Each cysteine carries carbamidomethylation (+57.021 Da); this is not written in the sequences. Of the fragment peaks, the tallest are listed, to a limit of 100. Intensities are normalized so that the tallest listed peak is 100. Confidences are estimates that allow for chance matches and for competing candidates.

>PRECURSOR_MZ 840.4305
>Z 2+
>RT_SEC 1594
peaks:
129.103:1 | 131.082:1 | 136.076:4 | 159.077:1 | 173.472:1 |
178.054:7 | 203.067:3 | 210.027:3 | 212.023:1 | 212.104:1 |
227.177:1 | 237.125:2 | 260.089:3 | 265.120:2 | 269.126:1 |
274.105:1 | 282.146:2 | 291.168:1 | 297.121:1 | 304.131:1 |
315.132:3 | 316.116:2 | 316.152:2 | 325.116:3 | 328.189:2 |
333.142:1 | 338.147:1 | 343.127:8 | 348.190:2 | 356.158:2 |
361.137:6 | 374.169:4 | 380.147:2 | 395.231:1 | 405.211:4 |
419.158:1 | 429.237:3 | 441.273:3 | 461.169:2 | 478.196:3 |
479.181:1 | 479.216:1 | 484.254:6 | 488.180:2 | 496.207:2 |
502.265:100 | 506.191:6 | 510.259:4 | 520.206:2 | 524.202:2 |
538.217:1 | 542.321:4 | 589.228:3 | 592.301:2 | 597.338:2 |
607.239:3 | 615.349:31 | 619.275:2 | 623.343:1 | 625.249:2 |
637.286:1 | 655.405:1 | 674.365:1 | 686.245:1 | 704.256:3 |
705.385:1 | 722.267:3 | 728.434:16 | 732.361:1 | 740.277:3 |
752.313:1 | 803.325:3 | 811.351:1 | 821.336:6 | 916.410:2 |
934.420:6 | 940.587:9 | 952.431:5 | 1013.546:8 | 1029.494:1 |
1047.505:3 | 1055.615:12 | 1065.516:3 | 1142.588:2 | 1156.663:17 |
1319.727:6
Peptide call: SDGTYTDVLIIPGGGSK (confidence 0.99)
Modified residues: none
Formula: C73H118N18O27
Error: +3.0 ppm
Cleavages seen: 12 of 16
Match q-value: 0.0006
Species: Kuenenia stuttgartiensis
Residues the ladder does not order: S1-D2, V8-L9, G15-K17
Matched peaks: 291.168 is y_3; 348.190 is y_4; 405.211 is y_5; 502.265 is y_6; 615.349 is y_7; 728.434 is y_8; 940.587 is y_10; 1055.615 is y_11; 1156.663 is y_12; 1319.727 is y_13; 203.067 is b_2; 260.089 is b_3; 361.137 is b_4; 524.202 is b_5; 625.249 is b_6; 740.277 is b_7; 952.431 is b_9; 1065.516 is b_10; 129.103 is y_1-18; 484.254 is y_6-18; 597.338 is y_7-18; 343.127 is b_4-18; 506.191 is b_5-18; 607.239 is b_6-18; 722.267 is b_7-18; 821.336 is b_8-18; 934.420 is b_9-18; 1047.505 is b_10-18; 333.142 is a_4; 496.207 is a_5; 131.082 is int GT-28; 159.077 is int GT; 212.104 is int PGG; 227.177 is int LI; 237.125 is int TY-28; 265.120 is int TY; 269.126 is int PGGG; 274.105 is int DGT; 316.152 is int TDV; 328.189 is int DVL; 356.158 is int PGGGS; 380.147 is int YTD; 429.237 is int TDVL; 441.273 is int DVLI; 479.216 is int YTDV; 136.076 is Imm-Y

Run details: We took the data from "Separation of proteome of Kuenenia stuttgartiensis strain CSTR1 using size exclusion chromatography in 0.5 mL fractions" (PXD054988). The analysed material came from Candidatus Kuenenia stuttgartensis. Protein cleavage by trypsin. How were the spectra acquired? On Orbitrap Fusion, using HCD.